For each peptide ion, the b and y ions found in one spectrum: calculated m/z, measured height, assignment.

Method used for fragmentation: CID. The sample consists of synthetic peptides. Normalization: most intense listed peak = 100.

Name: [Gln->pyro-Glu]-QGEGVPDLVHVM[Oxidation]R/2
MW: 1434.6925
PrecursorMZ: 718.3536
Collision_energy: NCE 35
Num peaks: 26
298.103 2 b3
322.154 3 y2
355.125 28 b4
385.721 2 y6^2
421.223 5 y3
443.234 2 y7^2
454.193 14 b5
491.761 54 y8^2
541.295 3 y9^2
551.246 1 b6
557.780 1 b11^2
558.282 29 y4
569.805 5 y10^2
631.298 1 b12^2
634.327 3 y11^2
657.350 12 y5
662.838 6 y12^2
666.273 2 b7
770.434 12 y6
779.357 3 b8
878.425 1 b9
885.461 4 y7
982.514 100 y8
1015.484 5 b10
1114.553 4 b11
1261.588 3 b12

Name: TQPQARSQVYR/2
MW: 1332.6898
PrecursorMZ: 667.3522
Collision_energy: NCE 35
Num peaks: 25
230.114 12 b2
326.674 2 y5^2
338.182 8 y2
341.685 1 b6^2
404.725 1 y6^2
437.251 9 y3
440.243 11 y7^2
449.230 3 b8^2
455.225 1 b4
504.273 2 y8^2
526.262 3 b5
552.799 100 y9^2
565.309 9 y4
580.296 6 b10^2
616.828 19 y10^2
652.341 48 y5
682.363 13 b6
769.395 5 b7
808.442 3 y6
879.480 7 y7
897.454 8 b8
996.522 10 b9
1007.538 1 y8
1104.591 13 y9
1159.585 69 b10

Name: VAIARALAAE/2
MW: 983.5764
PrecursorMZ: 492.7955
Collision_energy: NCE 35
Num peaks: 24
148.060 18 y1
171.113 8 b2
219.098 28 y2
256.171 1 b5^2
284.197 5 b3
290.135 36 y3
291.690 4 b6^2
348.232 2 b7^2
355.234 4 b4
383.750 8 b8^2
403.219 6 y4
407.743 33 y8^2
419.269 26 b9^2
443.261 6 y9^2
474.256 25 y5
511.335 8 b5
582.372 7 b6
630.357 11 y6
695.456 100 b7
701.394 24 y7
766.493 62 b8
814.478 34 y8
837.531 48 b9
885.515 3 y9

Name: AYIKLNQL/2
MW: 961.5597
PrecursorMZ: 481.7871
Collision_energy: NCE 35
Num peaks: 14
235.108 65 b2
260.160 8 y2
348.192 43 b3
352.211 3 b6^2
364.737 4 y6^2
374.203 8 y3
416.240 88 b7^2
446.269 8 y7^2
487.287 5 y4
589.371 11 b5
615.382 45 y5
703.414 21 b6
728.466 100 y6
831.472 48 b7

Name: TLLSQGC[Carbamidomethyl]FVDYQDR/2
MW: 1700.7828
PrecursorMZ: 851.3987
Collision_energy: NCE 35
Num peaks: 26
290.146 7 y2
328.223 5 b3
415.255 4 b4
418.204 19 y3
543.314 10 b5
551.735 7 y8^2
581.268 38 y4
644.275 12 y10^2
687.791 35 y11^2
696.295 100 y5
744.333 71 y12^2
760.366 8 b7
795.363 24 y6
800.875 2 y13^2
907.434 9 b8
942.432 30 y7
1006.503 28 b9
1102.462 18 y8
1121.530 23 b10
1159.484 80 y9
1284.593 7 b11
1287.542 21 y10
1374.574 38 y11
1412.651 6 b12
1487.658 4 y12
1527.678 5 b13

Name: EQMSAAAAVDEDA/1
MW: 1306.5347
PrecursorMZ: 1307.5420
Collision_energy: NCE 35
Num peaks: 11
547.218 4 b5
618.255 13 b6
689.292 28 b7
690.294 8 y7
760.329 51 b8
761.331 11 y8
832.368 5 y9
859.398 100 b9
974.425 13 b10
1103.467 45 b11
1218.494 50 b12

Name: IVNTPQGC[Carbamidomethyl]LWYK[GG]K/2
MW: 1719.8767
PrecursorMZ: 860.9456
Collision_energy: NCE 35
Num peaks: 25
327.203 6 b3
389.251 20 y2
428.250 14 b4
534.768 1 y7^2
552.314 34 y3
598.798 1 y8^2
647.324 84 y9^2
653.362 3 b6
697.848 22 y10^2
710.383 2 b7
738.393 23 y4
754.869 72 y11^2
787.893 4 b12^2
804.404 31 y12^2
851.477 29 y5
983.498 4 b9
1011.508 8 y6
1068.530 22 y7
1169.577 9 b10
1196.588 5 y8
1293.641 100 y9
1332.641 6 b11
1394.688 12 y10
1508.731 7 y11
1574.778 7 b12

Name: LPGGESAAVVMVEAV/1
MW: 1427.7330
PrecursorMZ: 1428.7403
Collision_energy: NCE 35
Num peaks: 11
454.230 6 b5
541.262 4 b6
683.336 8 b8
782.404 35 b9
881.473 43 b10
1012.513 53 b11
1111.582 78 b12
1218.604 6 y13
1240.624 85 b13
1311.661 100 b14
1315.656 7 y14

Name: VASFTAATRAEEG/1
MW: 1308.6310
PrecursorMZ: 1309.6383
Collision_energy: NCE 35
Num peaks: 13
506.261 1 b5
561.263 4 y5
662.310 3 y6
733.348 4 y7
749.383 2 b8
804.385 6 y8
905.484 32 b9
976.521 9 b10
1052.501 6 y10
1105.564 69 b11
1139.533 7 y11
1210.570 2 y12
1234.606 100 b12

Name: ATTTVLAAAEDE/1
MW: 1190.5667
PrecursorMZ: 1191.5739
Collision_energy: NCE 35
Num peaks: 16
375.187 1 b4
392.130 1 y3
474.256 3 b5
534.204 6 y5
587.340 11 b6
605.241 19 y6
658.377 27 b7
718.325 48 y7
729.414 67 b8
800.451 74 b9
817.394 8 y8
918.441 5 y9
929.494 89 b10
1019.489 6 y10
1044.521 100 b11
1120.537 5 y11

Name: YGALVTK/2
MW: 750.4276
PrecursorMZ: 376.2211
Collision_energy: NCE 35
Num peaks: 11
147.113 9 y1
221.092 37 b2
248.160 11 y2
292.129 19 b3
347.229 18 y3
405.213 5 b4
460.313 26 y4
504.282 5 b5
531.350 68 y5
588.372 100 y6
605.329 2 b6

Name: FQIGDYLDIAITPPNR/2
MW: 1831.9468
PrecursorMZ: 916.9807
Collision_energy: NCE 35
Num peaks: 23
276.134 2 b2
386.215 2 y3
389.218 2 b3
483.267 100 y4
561.267 2 b5
584.315 67 y5
697.399 17 y6
724.330 3 b6
768.436 34 y7
779.417 3 y14^2
837.414 7 b7
881.520 10 y8
952.441 6 b8
996.547 18 y9
1065.525 16 b9
1109.631 12 y10
1136.562 15 b10
1249.646 34 b11
1272.695 7 y11
1350.694 54 b12
1387.722 2 y12
1444.743 10 y13
1557.827 7 y14